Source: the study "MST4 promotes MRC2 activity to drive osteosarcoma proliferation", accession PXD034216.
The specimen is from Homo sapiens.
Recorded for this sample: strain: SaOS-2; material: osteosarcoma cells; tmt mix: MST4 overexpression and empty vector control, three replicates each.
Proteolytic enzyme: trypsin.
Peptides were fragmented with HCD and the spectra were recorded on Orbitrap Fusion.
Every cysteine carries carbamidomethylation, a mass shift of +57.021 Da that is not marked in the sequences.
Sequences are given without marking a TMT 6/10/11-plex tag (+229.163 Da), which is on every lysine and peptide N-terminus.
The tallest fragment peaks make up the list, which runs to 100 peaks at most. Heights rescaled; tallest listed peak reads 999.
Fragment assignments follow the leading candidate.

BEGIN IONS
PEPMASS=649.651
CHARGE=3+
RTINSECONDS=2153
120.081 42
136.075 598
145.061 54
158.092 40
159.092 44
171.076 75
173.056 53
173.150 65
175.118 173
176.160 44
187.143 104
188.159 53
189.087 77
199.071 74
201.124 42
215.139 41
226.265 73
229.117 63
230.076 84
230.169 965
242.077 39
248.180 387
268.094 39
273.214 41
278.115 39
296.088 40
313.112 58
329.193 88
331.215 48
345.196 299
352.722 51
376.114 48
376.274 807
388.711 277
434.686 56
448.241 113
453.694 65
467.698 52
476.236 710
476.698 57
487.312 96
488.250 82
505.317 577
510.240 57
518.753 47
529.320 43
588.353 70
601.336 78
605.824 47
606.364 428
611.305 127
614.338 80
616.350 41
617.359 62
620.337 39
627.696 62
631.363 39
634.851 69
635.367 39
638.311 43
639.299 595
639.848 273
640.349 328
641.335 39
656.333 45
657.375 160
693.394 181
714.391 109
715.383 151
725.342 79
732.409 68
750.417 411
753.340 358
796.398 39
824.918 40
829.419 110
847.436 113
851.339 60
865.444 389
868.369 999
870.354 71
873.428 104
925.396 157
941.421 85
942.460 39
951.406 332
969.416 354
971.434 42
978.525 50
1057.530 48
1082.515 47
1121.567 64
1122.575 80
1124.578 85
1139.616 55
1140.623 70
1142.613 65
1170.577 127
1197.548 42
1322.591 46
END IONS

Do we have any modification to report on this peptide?
Yes. Modification list: deamidation on N8.

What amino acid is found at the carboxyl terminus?
Lysine, i.e. K.

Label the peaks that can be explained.
376.274 y1, 505.317 y2, 606.364 y3, 693.394 y4, 750.417 y5, 865.444 y6, 978.525 y7, 345.196 b1, 476.236 b2, 639.299 b3, 753.340 b4, 868.369 b5, 969.416 b6, 588.353 y3-H2O, 732.409 y5-H2O, 847.436 y6-H2O, 851.339 b5-NH3, 951.406 b6-H2O, 448.241 a2, 611.305 a3, 725.342 a4, 941.421 a6, 145.061 internal GS, 171.076 internal ST-H2O, 173.056 internal N(+0.98)G, 187.143 internal TL-CO, 189.087 internal ST, 201.124 internal LN(+0.98)-CO, 215.139 internal TL, 229.117 internal LN(+0.98), 230.076 internal ND, 278.115 internal YN, 136.075 immonium Y, 230.169 whole tag

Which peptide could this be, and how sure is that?
DMYNDTLN(+0.98)GSTEK - very strong, 99%

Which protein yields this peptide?
KH domain-containing RNA-binding protein QKI (QKI, Q96PU8), residues 55 to 67.